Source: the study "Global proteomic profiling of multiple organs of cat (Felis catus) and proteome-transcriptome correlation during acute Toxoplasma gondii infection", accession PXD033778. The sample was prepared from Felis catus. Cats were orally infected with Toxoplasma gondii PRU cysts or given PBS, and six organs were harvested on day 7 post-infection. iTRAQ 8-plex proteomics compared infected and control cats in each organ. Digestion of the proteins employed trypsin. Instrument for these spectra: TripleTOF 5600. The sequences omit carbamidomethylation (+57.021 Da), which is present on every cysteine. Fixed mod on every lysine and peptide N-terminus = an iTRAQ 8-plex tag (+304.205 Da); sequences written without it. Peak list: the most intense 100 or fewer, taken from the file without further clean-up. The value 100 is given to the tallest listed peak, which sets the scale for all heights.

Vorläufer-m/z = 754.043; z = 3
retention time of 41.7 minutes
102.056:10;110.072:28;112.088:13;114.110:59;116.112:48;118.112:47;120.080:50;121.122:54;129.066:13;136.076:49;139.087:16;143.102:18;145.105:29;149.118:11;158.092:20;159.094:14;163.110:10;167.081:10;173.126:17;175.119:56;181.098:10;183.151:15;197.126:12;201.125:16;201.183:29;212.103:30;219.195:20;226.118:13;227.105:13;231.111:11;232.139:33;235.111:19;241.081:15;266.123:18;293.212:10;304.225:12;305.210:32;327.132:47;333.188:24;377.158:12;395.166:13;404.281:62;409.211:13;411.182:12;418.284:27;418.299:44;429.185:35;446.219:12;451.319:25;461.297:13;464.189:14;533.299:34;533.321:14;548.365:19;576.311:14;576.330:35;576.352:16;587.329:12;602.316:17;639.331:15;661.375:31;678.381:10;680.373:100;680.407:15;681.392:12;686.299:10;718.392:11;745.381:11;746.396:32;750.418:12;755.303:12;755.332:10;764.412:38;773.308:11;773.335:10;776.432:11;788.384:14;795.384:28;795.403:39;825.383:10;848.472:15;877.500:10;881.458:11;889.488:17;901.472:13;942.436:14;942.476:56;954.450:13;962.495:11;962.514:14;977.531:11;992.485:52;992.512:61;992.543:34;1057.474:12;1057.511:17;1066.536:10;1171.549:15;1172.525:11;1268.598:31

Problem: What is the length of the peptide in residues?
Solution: The peptide has 18 residues.

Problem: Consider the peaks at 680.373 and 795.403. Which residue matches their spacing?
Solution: Gap of 115.030 observed, consistent with residue mass 115.027 for aspartate (D).

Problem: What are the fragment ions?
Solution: immonium R-NH3 at 112.088 | reporter at 114.110 | reporter at 116.112 | reporter at 118.112 | reporter at 121.122 | y1-NH3 at 158.092 | y1 at 175.119 | y2 at 232.139 | internal-DPN at 327.132 | y3 at 333.188 | b1 at 404.281 | b2 at 461.297 | y5 at 533.299 | b3 at 576.330 | y6 at 680.373 | b5-H2O at 746.396 | b5 at 764.412 | y7 at 795.403 | b6 at 877.500 | y8 at 942.476 | b7 at 992.512 | y9 at 1057.511 | y10 at 1171.549 | y11 at 1268.598

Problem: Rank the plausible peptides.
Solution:
  VGDTSLDPNDFDFTVTGR, probability 90%

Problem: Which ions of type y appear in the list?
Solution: y1, y2, y3, y5, y6, y7, y8, y9, y10 and y11.

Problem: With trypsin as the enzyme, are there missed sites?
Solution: It has none.